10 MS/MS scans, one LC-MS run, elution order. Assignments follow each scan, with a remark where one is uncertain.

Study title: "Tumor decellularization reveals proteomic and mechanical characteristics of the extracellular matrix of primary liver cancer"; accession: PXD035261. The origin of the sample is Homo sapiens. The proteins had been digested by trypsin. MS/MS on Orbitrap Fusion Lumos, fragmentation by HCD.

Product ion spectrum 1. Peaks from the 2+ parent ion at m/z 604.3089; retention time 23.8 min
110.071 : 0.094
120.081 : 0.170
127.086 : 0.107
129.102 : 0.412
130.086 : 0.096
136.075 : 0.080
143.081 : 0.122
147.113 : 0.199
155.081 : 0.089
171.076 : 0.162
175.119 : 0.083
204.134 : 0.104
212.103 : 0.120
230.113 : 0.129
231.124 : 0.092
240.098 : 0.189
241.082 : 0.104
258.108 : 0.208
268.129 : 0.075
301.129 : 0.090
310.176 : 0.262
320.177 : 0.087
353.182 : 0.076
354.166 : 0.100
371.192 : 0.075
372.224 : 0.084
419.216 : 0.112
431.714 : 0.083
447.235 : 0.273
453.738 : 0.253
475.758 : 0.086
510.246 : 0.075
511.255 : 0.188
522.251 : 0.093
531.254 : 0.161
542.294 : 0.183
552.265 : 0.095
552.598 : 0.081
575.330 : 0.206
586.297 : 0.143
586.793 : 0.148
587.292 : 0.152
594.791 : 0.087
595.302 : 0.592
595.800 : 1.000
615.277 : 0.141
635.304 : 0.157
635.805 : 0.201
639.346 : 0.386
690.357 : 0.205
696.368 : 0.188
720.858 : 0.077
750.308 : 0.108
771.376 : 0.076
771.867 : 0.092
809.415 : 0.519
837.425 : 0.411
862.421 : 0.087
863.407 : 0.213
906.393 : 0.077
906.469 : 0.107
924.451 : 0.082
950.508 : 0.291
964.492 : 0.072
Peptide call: QEIFDKHYK - confident, 99%
PTMs: none
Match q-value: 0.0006
Protein: Isocitrate dehydrogenase [NADP], mitochondrial (IDH2, P48735)
Position in protein: 267-275
Cleavage: one end was not made by the enzyme
Ion assignments:
Imm-H: 110.07
Imm-F: 120.08
y1-H2O: 129.10
y1-NH3: 130.09
Imm-Y: 136.08
y1: 147.11
a2: 230.11
b2-H2O: 240.10
b2-NH3: 241.08
b2: 258.11
int. HY: 301.13
y2: 310.18
b3-H2O: 353.18
b3-NH3: 354.17
b3: 371.19
y6(2+): 419.22
y3: 447.24
y7(2+): 475.76
b8-H2O(2+): 522.25
b8(2+): 531.25
y4: 575.33
p-H2O(2+): 595.30
p-NH3(2+): 595.80
b5-H2O: 615.28
y5: 690.36
y6: 837.43
y7: 950.51

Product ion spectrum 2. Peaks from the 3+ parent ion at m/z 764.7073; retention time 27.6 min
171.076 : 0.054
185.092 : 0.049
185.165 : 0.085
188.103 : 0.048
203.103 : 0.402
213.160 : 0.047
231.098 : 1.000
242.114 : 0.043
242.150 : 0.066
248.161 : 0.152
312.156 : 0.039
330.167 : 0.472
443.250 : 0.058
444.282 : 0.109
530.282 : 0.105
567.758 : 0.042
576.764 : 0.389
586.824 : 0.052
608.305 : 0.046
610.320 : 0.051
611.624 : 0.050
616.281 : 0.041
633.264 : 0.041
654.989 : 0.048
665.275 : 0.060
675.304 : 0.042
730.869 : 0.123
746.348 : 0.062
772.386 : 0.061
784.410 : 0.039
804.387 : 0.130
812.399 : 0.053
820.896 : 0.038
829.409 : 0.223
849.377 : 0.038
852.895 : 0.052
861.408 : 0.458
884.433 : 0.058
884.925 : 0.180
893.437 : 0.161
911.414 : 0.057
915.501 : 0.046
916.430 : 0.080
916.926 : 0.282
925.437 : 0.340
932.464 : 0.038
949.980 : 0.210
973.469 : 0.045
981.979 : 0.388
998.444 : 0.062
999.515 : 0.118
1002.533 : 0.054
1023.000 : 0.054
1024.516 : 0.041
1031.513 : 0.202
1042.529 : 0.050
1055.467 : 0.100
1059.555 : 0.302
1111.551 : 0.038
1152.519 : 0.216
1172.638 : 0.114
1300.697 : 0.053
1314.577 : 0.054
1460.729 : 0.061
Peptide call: TEVLQNM[Oxidation]C[Carbamidomethyl]QIGSSNRNPVTK - confident, 99%
PTMs: oxidation on M7 and carbamidomethylation on C8
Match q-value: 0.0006
Protein: Fibrillin-1 (FBN1, P35555)
Position in protein: 2341-2360
Cleavage: one end was not made by the enzyme
Ion assignments:
int. VL-CO: 185.17
a2: 203.10
int. VL: 213.16
b2: 231.10
int. LQ: 242.15
y2: 248.16
b3-H2O: 312.16
b3: 330.17
b4: 443.25
y4: 444.28
y10(2+): 530.28
y11(2+): 586.82
y17(3+): 654.99
y13(2+): 730.87
y14-CH4SO(2+): 772.39
y14(2+): 804.39
y15-CH4SO(2+): 829.41
y15-NH3(2+): 852.90
y15(2+): 861.41
y16-CH4SO(2+): 893.44
y8: 915.50
y16-H2O(2+): 916.43
y16-NH3(2+): 916.93
y16(2+): 925.44
y17-CH4SO(2+): 949.98
y17-NH3(2+): 973.47
y17(2+): 981.98
y18-CH4SO(2+): 999.52
y9: 1002.53
y18(2+): 1031.51
y10-NH3: 1042.53
y10: 1059.56
y11: 1172.64
y12: 1300.70
y13: 1460.73

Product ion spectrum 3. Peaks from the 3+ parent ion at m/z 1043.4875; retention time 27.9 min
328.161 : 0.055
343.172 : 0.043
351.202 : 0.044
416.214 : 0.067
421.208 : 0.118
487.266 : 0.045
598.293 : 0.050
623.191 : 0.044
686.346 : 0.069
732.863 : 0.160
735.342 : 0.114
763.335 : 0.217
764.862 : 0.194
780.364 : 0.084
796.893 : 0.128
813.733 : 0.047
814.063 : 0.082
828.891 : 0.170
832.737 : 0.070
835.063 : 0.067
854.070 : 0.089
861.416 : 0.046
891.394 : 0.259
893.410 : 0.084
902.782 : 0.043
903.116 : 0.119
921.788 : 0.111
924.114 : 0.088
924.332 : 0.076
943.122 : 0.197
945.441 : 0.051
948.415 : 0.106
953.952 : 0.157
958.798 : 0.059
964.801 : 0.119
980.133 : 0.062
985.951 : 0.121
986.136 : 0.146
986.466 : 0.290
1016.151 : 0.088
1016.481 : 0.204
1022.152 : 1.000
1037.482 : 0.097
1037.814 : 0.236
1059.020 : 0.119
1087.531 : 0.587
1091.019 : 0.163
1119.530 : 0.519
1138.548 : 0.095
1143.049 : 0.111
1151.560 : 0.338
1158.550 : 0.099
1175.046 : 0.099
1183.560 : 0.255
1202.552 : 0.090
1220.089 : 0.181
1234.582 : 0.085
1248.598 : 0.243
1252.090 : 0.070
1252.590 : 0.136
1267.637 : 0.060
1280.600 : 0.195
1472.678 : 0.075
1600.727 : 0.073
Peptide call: GDEGPIGHQGPIGQEGAP[Oxidation]GRP[Oxidation]GSP[Oxidation]GLP[Oxidation]GM[Oxidation]P[Oxidation]GR - tentative, 40%
Ion assignments:
y3-NH3: 328.16
y6-CH4SO: 598.29
y15-CH4SO(2+): 732.86
a8: 735.34
b8: 763.34
y15(2+): 764.86
y17-CH4SO(2+): 796.89
y17(2+): 828.89
y18-CH4SO(2+): 861.42
b9: 891.39
y18(2+): 893.41
y29(3+): 943.12
y9: 945.44
b10: 948.42
y20-CH4SO(2+): 953.95
y20(2+): 985.95
y30(3+): 986.14
y30(3+) iso1: 986.47
p-CH4SO(3+): 1022.15
p-H2O(3+): 1037.48
p-NH3(3+): 1037.81
y22-CH4SO(2+): 1059.02
y23-CH4SO(2+): 1087.53
y22(2+): 1091.02
y23(2+): 1119.53
y12-CH4SO: 1138.55
y24-CH4SO(2+): 1151.56
b12: 1158.55
y24-NH3(2+): 1175.05
y24(2+): 1183.56
y12: 1202.55
y25-CH4SO(2+): 1220.09
y26-CH4SO(2+): 1248.60
y25(2+): 1252.09
y25(2+) iso1: 1252.59
y26(2+): 1280.60
b15: 1472.68
b17: 1600.73

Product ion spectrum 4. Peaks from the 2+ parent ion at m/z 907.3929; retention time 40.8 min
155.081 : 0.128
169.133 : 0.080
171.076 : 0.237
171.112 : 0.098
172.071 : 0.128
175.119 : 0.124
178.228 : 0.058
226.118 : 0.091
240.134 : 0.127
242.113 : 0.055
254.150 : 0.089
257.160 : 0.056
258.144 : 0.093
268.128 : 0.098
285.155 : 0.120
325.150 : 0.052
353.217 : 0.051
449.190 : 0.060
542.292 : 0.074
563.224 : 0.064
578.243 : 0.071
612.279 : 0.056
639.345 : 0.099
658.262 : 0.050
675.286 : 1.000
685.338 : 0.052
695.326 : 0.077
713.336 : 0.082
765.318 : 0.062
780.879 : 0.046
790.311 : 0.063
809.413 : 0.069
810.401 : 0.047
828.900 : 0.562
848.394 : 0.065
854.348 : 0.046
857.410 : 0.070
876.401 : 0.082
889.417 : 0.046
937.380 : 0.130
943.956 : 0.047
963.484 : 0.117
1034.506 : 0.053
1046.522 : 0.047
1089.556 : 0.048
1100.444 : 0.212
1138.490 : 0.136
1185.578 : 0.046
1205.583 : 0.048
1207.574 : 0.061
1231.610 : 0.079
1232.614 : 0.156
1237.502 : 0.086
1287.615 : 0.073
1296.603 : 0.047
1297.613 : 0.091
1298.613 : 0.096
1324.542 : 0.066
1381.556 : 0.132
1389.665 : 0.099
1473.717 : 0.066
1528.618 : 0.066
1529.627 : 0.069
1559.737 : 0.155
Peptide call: GNIFGSHYFDPENC[Carbamidomethyl]R selected as M+1 - confident, 99%
PTMs: carbamidomethylation on C14
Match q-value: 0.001
Protein: Fibroblast growth factor 23 (FGF23, Q9GZV9)
Position in protein: 100-114
Ion assignments:
b2: 172.07
y1: 175.12
a3: 257.16
b3-NH3: 268.13
b3: 285.16
y3: 449.19
int. HYFD: 563.22
y5-NH3: 658.26
y5: 675.29
a7: 685.34
b7-H2O: 695.33
b7: 713.34
y6: 790.31
b8: 876.40
y7: 937.38
y8: 1100.44
b10: 1138.49
y9: 1237.50
y10: 1324.54
y11: 1381.56
y12: 1528.62
y12 iso1: 1529.63

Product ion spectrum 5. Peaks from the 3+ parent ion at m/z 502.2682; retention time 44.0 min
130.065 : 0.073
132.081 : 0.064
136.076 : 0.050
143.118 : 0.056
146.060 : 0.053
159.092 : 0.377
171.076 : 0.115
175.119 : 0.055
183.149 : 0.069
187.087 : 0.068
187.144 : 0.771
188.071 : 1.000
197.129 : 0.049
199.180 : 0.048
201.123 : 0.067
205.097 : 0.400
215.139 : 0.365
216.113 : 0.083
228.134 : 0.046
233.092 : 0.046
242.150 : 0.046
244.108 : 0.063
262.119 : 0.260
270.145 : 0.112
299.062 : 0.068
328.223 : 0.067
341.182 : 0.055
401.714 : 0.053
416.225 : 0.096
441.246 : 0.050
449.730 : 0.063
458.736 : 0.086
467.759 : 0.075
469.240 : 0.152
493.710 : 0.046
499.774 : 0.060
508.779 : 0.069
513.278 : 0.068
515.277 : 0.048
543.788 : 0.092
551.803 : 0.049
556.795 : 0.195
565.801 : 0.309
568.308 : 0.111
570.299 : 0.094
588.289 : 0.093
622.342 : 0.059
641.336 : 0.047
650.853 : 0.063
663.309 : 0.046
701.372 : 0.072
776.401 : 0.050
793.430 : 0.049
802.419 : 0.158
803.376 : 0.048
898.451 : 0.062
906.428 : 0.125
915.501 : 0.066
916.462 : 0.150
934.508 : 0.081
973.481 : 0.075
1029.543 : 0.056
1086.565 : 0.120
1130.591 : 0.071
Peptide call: TLLAEHHITNLGW - confident, 99%
PTMs: none
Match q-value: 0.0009
Protein: Inhibin beta E chain (INHBE, P58166)
Position in protein: 156-168
Cleavage: one end was not made by the enzyme
Ion assignments:
Imm-W: 159.09
y1-H2O: 187.09
a2: 187.14
b2-H2O: 197.13
y1: 205.10
b2: 215.14
int. NL: 228.13
y2-H2O: 244.11
y2: 262.12
b3: 328.22
b7(2+): 401.71
b9-H2O(2+): 499.77
b9(2+): 508.78
b10-H2O(2+): 556.80
b10(2+): 565.80
b11(2+): 622.34
b12(2+): 650.85
b7: 802.42
b8: 915.50
b10: 1130.59

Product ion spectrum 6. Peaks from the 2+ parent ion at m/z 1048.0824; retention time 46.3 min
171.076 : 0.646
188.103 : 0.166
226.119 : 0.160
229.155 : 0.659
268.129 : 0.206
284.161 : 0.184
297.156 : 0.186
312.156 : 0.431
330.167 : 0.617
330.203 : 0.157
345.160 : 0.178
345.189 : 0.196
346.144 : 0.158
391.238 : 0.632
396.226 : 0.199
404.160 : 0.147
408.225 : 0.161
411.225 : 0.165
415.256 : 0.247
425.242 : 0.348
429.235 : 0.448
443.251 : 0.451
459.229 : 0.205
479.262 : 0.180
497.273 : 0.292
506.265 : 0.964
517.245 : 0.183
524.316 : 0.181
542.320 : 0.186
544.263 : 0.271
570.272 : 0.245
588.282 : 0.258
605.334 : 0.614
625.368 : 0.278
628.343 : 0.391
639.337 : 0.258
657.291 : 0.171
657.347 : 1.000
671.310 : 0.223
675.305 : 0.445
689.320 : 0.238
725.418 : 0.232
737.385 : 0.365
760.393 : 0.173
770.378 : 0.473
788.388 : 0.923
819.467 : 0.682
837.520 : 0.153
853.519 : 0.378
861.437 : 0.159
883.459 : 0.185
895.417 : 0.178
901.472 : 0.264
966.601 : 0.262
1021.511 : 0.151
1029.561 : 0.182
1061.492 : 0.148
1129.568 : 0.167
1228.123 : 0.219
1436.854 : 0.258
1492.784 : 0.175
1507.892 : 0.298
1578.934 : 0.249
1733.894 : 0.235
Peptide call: TAAC[Carbamidomethyl]LAAGNTVVIKPAQVTPL - fairly confident, 90%
PTMs: carbamidomethylation on C4
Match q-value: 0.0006
Protein: Cytosolic 10-formyltetrahydrofolate dehydrogenase (ALDH1L1, O75891)
Position in protein: 584-604
Cleavage: one end was not made by the enzyme
Ion assignments:
b3-H2O: 226.12
y2: 229.16
y3: 330.20
b4: 404.16
b5: 517.25
b6-H2O: 570.27
b6: 588.28
y7: 725.42
y8: 853.52
y9: 966.60
b12: 1129.57
y14: 1436.85
y15: 1507.89
y16: 1578.93

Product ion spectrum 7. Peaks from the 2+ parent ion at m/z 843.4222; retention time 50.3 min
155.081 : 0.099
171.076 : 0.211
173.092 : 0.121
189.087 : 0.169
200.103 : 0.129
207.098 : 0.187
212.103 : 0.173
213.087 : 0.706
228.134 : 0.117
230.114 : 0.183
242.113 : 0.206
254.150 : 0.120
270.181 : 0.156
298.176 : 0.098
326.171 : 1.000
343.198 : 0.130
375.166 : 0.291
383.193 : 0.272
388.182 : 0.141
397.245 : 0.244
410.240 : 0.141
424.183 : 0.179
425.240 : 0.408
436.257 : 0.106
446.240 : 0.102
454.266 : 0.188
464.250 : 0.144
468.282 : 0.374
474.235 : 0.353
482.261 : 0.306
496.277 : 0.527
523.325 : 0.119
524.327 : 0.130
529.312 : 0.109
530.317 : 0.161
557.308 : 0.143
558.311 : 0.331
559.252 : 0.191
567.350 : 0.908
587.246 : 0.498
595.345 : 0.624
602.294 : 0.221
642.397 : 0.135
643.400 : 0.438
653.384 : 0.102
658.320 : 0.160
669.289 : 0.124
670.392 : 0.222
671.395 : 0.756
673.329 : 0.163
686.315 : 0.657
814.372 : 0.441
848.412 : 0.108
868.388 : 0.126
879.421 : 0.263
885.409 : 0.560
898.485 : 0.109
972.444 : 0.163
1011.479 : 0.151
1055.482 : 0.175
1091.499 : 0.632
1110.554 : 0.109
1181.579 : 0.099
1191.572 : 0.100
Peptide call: GLPDLVPDPNYVQAST - fairly confident, 90%
PTMs: none
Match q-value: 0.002
Protein: Lysyl oxidase homolog 1 (LOXL1, Q08397)
Position in protein: 368-383
Cleavage: one end was not made by the enzyme
Ion assignments:
y2-H2O: 189.09
y2: 207.10
b4: 383.19
y4-H2O: 388.18
a5: 468.28
b5: 496.28
a6: 567.35
b6: 595.35
y8: 879.42
y10: 1091.50
b11: 1181.58

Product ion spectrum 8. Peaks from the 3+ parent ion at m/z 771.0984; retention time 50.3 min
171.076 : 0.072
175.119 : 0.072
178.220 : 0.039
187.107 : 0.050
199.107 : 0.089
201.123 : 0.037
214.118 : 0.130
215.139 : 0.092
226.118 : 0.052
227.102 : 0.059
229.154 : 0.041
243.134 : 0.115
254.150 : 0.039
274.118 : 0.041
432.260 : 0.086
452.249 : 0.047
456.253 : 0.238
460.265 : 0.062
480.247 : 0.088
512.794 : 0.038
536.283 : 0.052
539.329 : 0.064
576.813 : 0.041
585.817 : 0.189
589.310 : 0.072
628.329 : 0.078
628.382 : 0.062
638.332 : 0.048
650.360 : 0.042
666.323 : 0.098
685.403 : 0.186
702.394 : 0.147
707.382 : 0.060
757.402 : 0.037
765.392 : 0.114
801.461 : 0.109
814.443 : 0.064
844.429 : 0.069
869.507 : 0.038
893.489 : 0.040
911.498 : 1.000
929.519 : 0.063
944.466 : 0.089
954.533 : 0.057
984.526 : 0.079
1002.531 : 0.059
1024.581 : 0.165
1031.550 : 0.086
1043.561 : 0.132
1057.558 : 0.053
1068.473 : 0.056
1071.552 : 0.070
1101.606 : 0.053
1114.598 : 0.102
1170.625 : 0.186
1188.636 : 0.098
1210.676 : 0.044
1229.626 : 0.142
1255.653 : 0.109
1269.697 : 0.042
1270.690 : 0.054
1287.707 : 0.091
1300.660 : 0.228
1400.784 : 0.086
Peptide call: VNLSVHGPPTVSVLPEGPVWVK - confident, 99%
PTMs: none
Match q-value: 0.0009
Protein: Basement membrane-specific heparan sulfate proteoglycan core protein (HSPG2, P98160)
Position in protein: 3104-3125
Cleavage: one end was not made by the enzyme
Ion assignments:
int. SV: 187.11
int. PT: 199.11
int. LS: 201.12
b2: 214.12
int. PE: 227.10
y2-NH3: 229.15
int. GPV: 254.15
y3: 432.26
y8(2+): 456.25
int. PEGPV: 480.25
y9(2+): 512.79
b12-H2O(2+): 585.82
y5: 628.38
b6: 650.36
int. PEGPVW: 666.32
y6: 685.40
b7: 707.38
y7: 814.44
y8-H2O: 893.49
y8: 911.50
b10-H2O: 984.53
b10: 1002.53
y9: 1024.58
b11: 1101.61
b12-H2O: 1170.63
b12: 1188.64
y11: 1210.68
b13-H2O: 1269.70
b13-H2O iso1: 1270.69
b13: 1287.71
b14: 1400.78

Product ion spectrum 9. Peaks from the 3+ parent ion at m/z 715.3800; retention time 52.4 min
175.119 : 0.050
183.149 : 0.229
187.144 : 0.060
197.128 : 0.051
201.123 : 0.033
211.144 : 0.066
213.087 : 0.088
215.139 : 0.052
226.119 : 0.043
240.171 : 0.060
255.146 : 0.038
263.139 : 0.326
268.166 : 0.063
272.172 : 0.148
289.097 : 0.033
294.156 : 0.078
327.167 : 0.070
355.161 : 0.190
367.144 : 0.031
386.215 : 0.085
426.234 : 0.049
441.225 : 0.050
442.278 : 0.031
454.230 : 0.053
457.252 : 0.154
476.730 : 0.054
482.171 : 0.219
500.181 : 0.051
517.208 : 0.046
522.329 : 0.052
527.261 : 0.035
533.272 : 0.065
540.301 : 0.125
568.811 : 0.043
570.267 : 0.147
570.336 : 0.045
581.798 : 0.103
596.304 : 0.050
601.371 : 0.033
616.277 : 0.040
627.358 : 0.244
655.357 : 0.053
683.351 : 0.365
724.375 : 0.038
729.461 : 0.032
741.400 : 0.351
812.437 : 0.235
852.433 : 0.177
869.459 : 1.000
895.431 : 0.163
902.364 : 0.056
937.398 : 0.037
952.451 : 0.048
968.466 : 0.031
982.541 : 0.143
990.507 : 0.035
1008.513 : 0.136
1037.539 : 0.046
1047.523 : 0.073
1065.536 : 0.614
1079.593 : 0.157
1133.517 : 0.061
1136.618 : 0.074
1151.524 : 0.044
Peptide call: GVHFELPDLGPIGANGLANPR - confident, 99%
PTMs: none
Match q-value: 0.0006
Protein: Homogentisate 1,2-dioxygenase (HGD, Q93099)
Position in protein: 205-225
Cleavage: one end was not made by the enzyme
Ion assignments:
y1: 175.12
int. LP-CO: 183.15
int. LP: 211.14
int. PD: 213.09
y2-NH3: 255.15
int. LGP: 268.17
y2: 272.17
b3: 294.16
y3: 386.22
b4: 441.23
y4: 457.25
int. HFEL: 527.26
b10(2+): 533.27
y11(2+): 540.30
y12(2+): 568.81
b5: 570.27
y5: 570.34
b11(2+): 581.80
y6: 627.36
a6: 655.36
b6: 683.35
y7-NH3: 724.38
y7: 741.40
y8: 812.44
y9-NH3: 852.43
y9: 869.46
b8: 895.43
y10: 982.54
b9-H2O: 990.51
b9: 1008.51
a10: 1037.54
b10-H2O: 1047.52
b10: 1065.54
y11: 1079.59
y12: 1136.62

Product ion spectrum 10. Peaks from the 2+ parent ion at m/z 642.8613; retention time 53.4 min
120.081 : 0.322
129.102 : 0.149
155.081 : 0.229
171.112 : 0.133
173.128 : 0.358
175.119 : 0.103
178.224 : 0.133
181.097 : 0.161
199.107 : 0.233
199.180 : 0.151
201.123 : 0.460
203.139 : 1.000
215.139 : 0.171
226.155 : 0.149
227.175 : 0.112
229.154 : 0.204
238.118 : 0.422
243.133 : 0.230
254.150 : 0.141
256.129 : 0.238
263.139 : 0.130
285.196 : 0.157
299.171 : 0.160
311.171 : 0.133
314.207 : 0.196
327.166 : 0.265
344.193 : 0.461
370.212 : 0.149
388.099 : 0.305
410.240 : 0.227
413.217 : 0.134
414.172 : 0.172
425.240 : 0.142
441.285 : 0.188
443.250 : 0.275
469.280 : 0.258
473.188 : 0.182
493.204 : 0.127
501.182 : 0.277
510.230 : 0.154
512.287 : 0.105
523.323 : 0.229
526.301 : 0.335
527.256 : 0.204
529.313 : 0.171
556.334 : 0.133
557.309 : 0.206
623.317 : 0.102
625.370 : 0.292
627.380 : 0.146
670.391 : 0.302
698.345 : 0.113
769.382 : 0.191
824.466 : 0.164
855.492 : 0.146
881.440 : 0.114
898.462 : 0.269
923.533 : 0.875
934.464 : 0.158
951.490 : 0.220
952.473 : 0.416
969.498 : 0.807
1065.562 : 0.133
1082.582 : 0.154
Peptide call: SLLELGGNNAIIA - confident, 99%
PTMs: none
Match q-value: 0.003
Protein: Alpha-aminoadipic semialdehyde dehydrogenase (ALDH7A1, P49419)
Position in protein: 293-305
Cleavage: one end was not made by the enzyme
Ion assignments:
a2: 173.13
b2: 201.12
y2: 203.14
int. NAI: 299.17
b3: 314.21
int. NNAI: 413.22
b4-H2O: 425.24
b4: 443.25
b5: 556.33
b9-NH3: 881.44
b9: 898.46
b10-H2O: 951.49
b10-NH3: 952.47
b10: 969.50
b11-NH3: 1065.56
b11: 1082.58